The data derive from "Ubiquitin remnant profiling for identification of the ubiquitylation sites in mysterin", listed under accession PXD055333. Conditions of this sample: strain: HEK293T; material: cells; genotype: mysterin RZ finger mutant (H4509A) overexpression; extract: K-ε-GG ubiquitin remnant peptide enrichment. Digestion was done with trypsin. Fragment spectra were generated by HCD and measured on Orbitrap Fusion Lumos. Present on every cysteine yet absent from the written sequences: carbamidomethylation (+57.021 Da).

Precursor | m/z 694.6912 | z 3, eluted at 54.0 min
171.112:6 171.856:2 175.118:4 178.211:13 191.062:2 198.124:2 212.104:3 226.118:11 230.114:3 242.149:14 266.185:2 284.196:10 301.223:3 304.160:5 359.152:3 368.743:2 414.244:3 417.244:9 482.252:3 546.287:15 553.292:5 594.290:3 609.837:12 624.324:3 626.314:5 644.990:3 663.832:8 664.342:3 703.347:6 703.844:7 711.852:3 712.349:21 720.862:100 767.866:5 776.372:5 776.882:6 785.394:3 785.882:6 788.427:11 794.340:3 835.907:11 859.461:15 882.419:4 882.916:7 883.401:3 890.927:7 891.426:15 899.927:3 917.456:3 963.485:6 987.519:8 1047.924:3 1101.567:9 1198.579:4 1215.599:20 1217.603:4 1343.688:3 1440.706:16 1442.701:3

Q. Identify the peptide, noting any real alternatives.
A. GLLQTEPQNNQAK[+114.0429]ELER
Match confidence: near certain, 99%

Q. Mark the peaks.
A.
171.112	b2
175.118	y1
198.124	internal PQ-CO
212.104	internal QT-H2O
226.118	internal PQ
230.114	internal QT
242.149	internal LQ
266.185	b3-H2O
284.196	b3
304.160	y2
417.244	y3
546.287	y4
711.852	y11-H2O++
712.349	y11-NH3++
720.862	y11++
776.372	y12-H2O++
788.427	y5
835.907	y13++
859.461	y6
890.927	y14-H2O++
891.426	y14-NH3++
899.927	y14++
963.485	b9-H2O
987.519	y7
1101.567	y8
1198.579	y9-NH3
1215.599	y9
1440.706	y11

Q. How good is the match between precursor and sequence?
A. With a calculated m/z of 694.6907, the error comes to +0.8 ppm.